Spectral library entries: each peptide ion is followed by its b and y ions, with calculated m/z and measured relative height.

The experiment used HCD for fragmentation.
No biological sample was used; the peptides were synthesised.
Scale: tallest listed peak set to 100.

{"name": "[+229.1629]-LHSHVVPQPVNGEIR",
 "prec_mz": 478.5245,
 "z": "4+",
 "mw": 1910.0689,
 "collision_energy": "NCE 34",
 "mz": [175.12, 288.20, 301.52, 333.87, 343.25, 352.71, 376.56, 392.72, 402.24, 417.25, 451.77, 474.27, 480.31, 500.30, 564.33, 567.35, 588.31, 687.38, 704.40, 784.43, 803.47, 902.54],
 "y": [9.00, 18.01, 2.00, 3.00, 1.00, 35.01, 2.00, 4.00, 54.98, 1.00, 100.00, 13.00, 3.00, 9.00, 46.00, 3.00, 81.98, 8.00, 6.00, 15.00, 9.00, 16.00],
 "ion": ["y1", "y2", "b6(3+)", "b7(3+)", "b1", "b4(2+)", "b8(3+)", "y7(2+)", "b5(2+)", "y3", "b6(2+)", "y4", "b2", "b7(2+)", "b8(2+)", "b3", "y5", "y6", "b4", "y7", "b5", "b6"]}

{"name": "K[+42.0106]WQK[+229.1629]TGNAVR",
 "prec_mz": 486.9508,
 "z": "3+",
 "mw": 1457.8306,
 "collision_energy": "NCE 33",
 "mz": [175.12, 274.19, 345.22, 357.19, 421.76, 459.27, 472.28, 485.25, 487.80, 516.29, 551.83, 617.34, 644.87],
 "y": [11.00, 2.00, 2.00, 13.00, 4.00, 4.00, 2.00, 4.00, 42.99, 13.00, 100.00, 18.01, 37.99],
 "ion": ["y1", "y2", "y3", "b2", "b4(2+)", "y4", "b5(2+)", "b3", "y7(2+)", "y5", "y8(2+)", "y6", "y9(2+)"]}

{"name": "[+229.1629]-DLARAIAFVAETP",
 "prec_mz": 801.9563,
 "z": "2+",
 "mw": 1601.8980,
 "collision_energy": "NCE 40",
 "mz": [116.07, 217.12, 345.20, 435.27, 458.28, 470.79, 529.32, 544.33, 593.86, 629.38, 685.42, 693.90, 744.42, 756.46, 869.54, 940.58, 1087.65, 1186.71, 1257.75, 1258.72, 1386.79],
 "y": [91.02, 45.00, 24.00, 10.00, 10.00, 42.99, 9.00, 100.00, 97.02, 97.02, 7.00, 73.00, 8.00, 4.00, 4.00, 13.00, 25.00, 10.00, 10.00, 7.00, 7.00],
 "ion": ["y1", "y2", "b1", "b6(2+)", "b2", "b7(2+)", "b3", "b8(2+)", "b9(2+)", "b10(2+)", "b4", "b11(2+)", "b12(2+)", "b5", "b6", "b7", "b8", "b9", "b10", "y12", "b11"]}

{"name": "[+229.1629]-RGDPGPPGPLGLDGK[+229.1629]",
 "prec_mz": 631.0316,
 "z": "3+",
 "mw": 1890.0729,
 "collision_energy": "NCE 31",
 "mz": [279.66, 356.70, 376.28, 386.27, 405.23, 433.30, 443.29, 453.75, 464.79, 482.26, 493.30, 530.79, 541.82, 548.32, 558.32, 587.33, 590.35, 615.84, 618.86, 655.37, 661.41, 667.39, 672.39, 712.39, 718.43, 729.90, 809.45, 831.51, 928.57, 963.52, 985.59, 1082.64, 1173.66, 1179.69, 1230.68, 1236.71, 1333.77],
 "y": [96.00, 10.00, 6.00, 6.00, 50.00, 43.99, 2.00, 13.00, 13.00, 22.00, 1.00, 14.00, 7.00, 34.01, 100.00, 32.01, 62.01, 23.00, 8.00, 1.00, 13.00, 85.01, 14.00, 18.99, 45.00, 27.00, 3.00, 10.00, 17.00, 15.00, 18.01, 30.00, 2.00, 6.00, 3.00, 1.00, 27.00],
 "ion": ["b3(2+)", "b5(2+)", "y1", "b1", "b6(2+)", "y2", "b2", "b7(2+)", "y7(2+)", "b8(2+)", "y8(2+)", "b9(2+)", "y9(2+)", "y3", "b3", "b10(2+)", "y10(2+)", "b11(2+)", "y11(2+)", "b4", "y4", "y12(2+)", "b12(2+)", "b5", "y5", "b13(2+)", "b6", "y6", "y7", "b8", "y8", "y9", "b10", "y10", "b11", "y11", "y12"]}

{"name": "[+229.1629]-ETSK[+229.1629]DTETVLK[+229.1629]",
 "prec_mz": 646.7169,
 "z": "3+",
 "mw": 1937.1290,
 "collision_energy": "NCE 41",
 "mz": [359.21, 376.28, 452.78, 460.26, 489.36, 510.29, 547.29, 560.82, 588.43, 625.34, 675.86, 689.48, 725.40, 739.95, 781.94, 790.47, 818.52, 919.57, 1034.59],
 "y": [28.00, 64.99, 15.00, 8.00, 43.99, 100.00, 5.00, 6.00, 21.00, 45.00, 54.98, 27.00, 41.99, 6.00, 18.99, 27.00, 12.00, 30.00, 8.00],
 "ion": ["b1", "y1", "b4(2+)", "b2", "y2", "b5(2+)", "b3", "b6(2+)", "y3", "b7(2+)", "b8(2+)", "y4", "b9(2+)", "y9(2+)", "b10(2+)", "y10(2+)", "y5", "y6", "y7"]}

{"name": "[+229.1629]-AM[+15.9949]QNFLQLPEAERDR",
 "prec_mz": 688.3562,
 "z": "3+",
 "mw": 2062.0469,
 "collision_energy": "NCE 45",
 "mz": [175.12, 223.63, 290.15, 301.21, 323.67, 388.19, 436.71, 446.25, 448.24, 493.26, 557.29, 575.29, 576.30, 613.83, 646.33, 687.36, 690.34, 775.37, 808.41, 837.41, 872.42, 950.50, 985.51, 1078.56, 1113.56],
 "y": [100.00, 13.33, 23.33, 63.33, 25.00, 6.67, 30.00, 5.00, 45.00, 5.00, 5.00, 3.33, 23.33, 1.67, 6.67, 1.67, 60.01, 3.33, 1.67, 30.00, 16.66, 6.67, 3.33, 5.00, 1.67],
 "ion": ["y1", "y3(2+)", "y2", "b1", "y5(2+)", "y6(2+)", "y7(2+)", "y3", "b2", "y8(2+)", "y9(2+)", "y4", "b3", "y10(2+)", "y5", "y11(2+)", "b4", "y6", "y13(2+)", "b5", "y7", "b6", "y8", "b7", "y9"]}

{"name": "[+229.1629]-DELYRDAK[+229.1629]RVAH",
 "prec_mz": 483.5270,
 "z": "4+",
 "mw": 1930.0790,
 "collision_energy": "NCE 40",
 "mz": [156.08, 227.11, 345.20, 453.75, 455.79, 474.24, 483.94, 486.62, 511.26, 513.31, 529.64, 535.98, 587.32, 725.41, 750.39],
 "y": [79.00, 14.00, 64.99, 9.00, 20.00, 100.00, 56.01, 12.00, 32.01, 18.01, 14.00, 8.00, 68.99, 6.00, 8.00],
 "ion": ["y1", "y2", "b1", "b5(2+)", "y6(2+)", "b2", "b8(3+)", "y10(3+)", "b6(2+)", "y7(2+)", "y11(3+)", "b9(3+)", "b3", "b8(2+)", "b4"]}

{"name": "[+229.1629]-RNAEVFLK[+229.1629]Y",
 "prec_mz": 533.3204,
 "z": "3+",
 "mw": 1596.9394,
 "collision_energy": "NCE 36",
 "mz": [182.08, 193.64, 250.66, 286.18, 350.70, 400.23, 473.77, 500.31, 530.31, 539.34, 571.35, 652.42, 700.39, 708.94, 799.49, 898.56, 946.53, 1027.60, 1059.61, 1098.64],
 "y": [11.00, 5.00, 9.00, 3.00, 83.01, 27.00, 50.00, 2.00, 25.00, 100.00, 4.00, 64.99, 41.99, 3.00, 71.00, 17.00, 28.00, 3.00, 13.00, 4.00],
 "ion": ["y1", "b1(2+)", "b2(2+)", "b3(2+)", "b4(2+)", "b5(2+)", "b6(2+)", "b2", "b7(2+)", "y2", "b3", "y3", "b4", "b8(2+)", "y4", "y5", "b6", "y6", "b7", "y7"]}

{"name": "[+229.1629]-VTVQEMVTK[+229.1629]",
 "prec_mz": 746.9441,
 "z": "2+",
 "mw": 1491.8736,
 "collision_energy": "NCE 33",
 "mz": [329.24, 376.28, 430.29, 477.32, 529.35, 576.39, 657.41, 707.43, 786.46, 836.47, 917.50, 964.53, 1016.56, 1063.60, 1117.61, 1164.65],
 "y": [100.00, 91.99, 58.98, 64.99, 50.98, 36.01, 36.01, 54.00, 58.01, 35.01, 38.99, 45.00, 33.01, 21.00, 17.00, 75.98],
 "ion": ["b1", "y1", "b2", "y2", "b3", "y3", "b4", "y4", "b5", "y5", "b6", "y6", "b7", "y7", "b8", "y8"]}

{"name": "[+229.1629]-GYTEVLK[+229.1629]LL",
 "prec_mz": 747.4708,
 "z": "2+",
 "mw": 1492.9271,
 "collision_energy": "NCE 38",
 "mz": [287.19, 450.26, 551.30, 602.44, 625.38, 680.35, 681.92, 715.53, 779.41, 814.60, 892.50, 943.64, 1044.69, 1207.75],
 "y": [17.00, 18.99, 11.00, 23.00, 100.00, 42.99, 50.98, 21.00, 41.99, 14.00, 31.01, 8.00, 12.00, 10.00],
 "ion": ["b1", "b2", "b3", "y3", "b7(2+)", "b4", "b8(2+)", "y4", "b5", "y5", "b6", "y6", "y7", "y8"]}